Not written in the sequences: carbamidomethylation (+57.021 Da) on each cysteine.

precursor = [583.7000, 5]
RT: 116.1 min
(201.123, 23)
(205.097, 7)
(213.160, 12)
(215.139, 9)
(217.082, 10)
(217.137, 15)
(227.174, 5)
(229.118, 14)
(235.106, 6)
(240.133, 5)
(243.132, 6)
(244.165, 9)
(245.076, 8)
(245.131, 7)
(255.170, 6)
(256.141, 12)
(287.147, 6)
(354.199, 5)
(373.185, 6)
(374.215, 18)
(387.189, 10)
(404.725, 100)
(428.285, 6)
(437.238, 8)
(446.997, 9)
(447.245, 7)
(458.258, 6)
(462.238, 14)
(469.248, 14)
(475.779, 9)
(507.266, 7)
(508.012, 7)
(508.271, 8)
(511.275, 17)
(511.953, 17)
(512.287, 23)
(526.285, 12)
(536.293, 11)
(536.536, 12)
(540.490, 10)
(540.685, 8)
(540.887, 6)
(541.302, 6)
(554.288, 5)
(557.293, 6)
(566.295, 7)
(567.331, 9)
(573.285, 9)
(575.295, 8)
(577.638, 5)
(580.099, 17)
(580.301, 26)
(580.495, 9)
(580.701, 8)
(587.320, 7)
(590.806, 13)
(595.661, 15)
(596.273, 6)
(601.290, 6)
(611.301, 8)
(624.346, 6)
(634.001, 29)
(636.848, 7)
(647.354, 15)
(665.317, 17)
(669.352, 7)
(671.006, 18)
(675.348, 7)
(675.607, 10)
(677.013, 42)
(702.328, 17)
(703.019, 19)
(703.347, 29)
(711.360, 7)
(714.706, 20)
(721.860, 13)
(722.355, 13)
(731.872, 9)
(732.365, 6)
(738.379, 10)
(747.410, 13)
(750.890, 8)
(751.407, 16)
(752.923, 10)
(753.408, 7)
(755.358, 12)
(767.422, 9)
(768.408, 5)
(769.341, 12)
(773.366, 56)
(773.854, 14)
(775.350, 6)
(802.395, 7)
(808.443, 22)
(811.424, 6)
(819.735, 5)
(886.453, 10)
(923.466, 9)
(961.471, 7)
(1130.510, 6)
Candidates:
#1 TDKLDEALEDYKSILEKDPSIHQAR - very strong, 99%
Molecular formula: C126H204N34O45; Mass error: -2.9 ppm; Share of listed intensity explained: 57%; Taxon: Homo sapiens; Neutral mass: 2913.464 Da; Order not fixed by the main ion series: T1-D2, K3-L4, S13-I14, P19-S20, Q23-R25
Ions assigned: 404.725 is y7++ | 773.366 is b7 | 677.013 is y17+++ | 703.347 is b18+++ isotope | 634.001 is y16+++ | 580.301 is precursor-NH3^5 | 201.123 is SI internal | 808.443 is y7 | 714.706 is y18+++ | 703.019 is b18+++ | 374.215 is y3 | 580.099 is precursor-H2O^5 | 511.275 is y4 | 702.328 is b6 | 595.661 is y15+++ | 647.354 is y11++ | 462.238 is y8++ | 229.118 is LD internal | 590.806 is y10++ | 747.410 is y13++ | 526.285 is y9++ | 256.141 is y4++ | 755.358 is b7-H2O | 387.189 is b7++ | 217.082 is b2 | 886.453 is b8 | 738.379 is y19+++ | 540.490 is y23^5 | 573.285 is b5 | 215.139 is LE-CO internal | 923.466 is y8 | 245.076 is DE internal | 802.395 is b14-H2O++ | 287.147 is b5++ | 458.258 is b4 | 243.132 is LE internal | 1130.510 is b10 | 541.302 is y14+++ | 624.346 is y5 | 819.735 is y21+++ | 227.174 is IL internal

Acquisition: The sample analysed here came from Homo sapiens. Conditions of this sample: material: glioblastoma cell line cells. Precursor fragmentation: HCD.